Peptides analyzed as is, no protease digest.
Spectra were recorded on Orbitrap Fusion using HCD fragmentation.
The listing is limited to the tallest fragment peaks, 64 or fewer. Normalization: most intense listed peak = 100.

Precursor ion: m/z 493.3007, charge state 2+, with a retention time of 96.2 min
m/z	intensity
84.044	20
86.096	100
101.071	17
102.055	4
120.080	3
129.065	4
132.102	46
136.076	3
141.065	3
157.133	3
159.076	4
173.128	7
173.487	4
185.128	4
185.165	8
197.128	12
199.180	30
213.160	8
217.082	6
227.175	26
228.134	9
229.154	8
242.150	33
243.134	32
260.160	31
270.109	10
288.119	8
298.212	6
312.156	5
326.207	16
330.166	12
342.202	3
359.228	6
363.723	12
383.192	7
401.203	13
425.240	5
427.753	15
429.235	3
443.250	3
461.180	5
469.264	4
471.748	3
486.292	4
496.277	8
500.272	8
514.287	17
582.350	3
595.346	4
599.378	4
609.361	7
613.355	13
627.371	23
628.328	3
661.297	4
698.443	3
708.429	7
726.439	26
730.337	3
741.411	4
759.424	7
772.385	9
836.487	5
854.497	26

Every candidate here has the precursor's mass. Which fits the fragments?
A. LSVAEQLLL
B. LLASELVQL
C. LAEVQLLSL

B, that is, LLASELVQL.

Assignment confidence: 90%
Competing matches: LATDLLVQI, 10%
Ion assignments, assuming the first:
m/z 132.102: y1
m/z 260.160: y2
m/z 359.228: y3
m/z 759.424: y7
m/z 227.175: b2
m/z 298.212: b3
m/z 514.287: b5
m/z 627.371: b6
m/z 726.439: b7
m/z 854.497: b8
m/z 242.150: y2-H2O
m/z 243.134: y2-NH3
m/z 342.202: y3-NH3
m/z 741.411: y7-H2O
m/z 496.277: b5-H2O
m/z 609.361: b6-H2O
m/z 708.429: b7-H2O
m/z 836.487: b8-H2O
m/z 199.180: a2
m/z 486.292: a5
m/z 599.378: a6
m/z 698.443: a7
m/z 141.065: AS-H2O internal
m/z 157.133: LA-CO internal
m/z 159.076: AS internal
m/z 185.128: LA internal
m/z 185.165: LV-CO internal
m/z 213.160: LV internal
m/z 217.082: SE internal
m/z 228.134: VQ internal
m/z 270.109: ASE-H2O internal
m/z 288.119: ASE internal
m/z 312.156: SEL-H2O internal
m/z 330.166: SEL internal
m/z 401.203: LASE internal
m/z 429.235: SELV internal
m/z 84.044: imm(E-H2O)
m/z 86.096: imm(L/I)
m/z 101.071: imm(Q)
m/z 102.055: imm(E)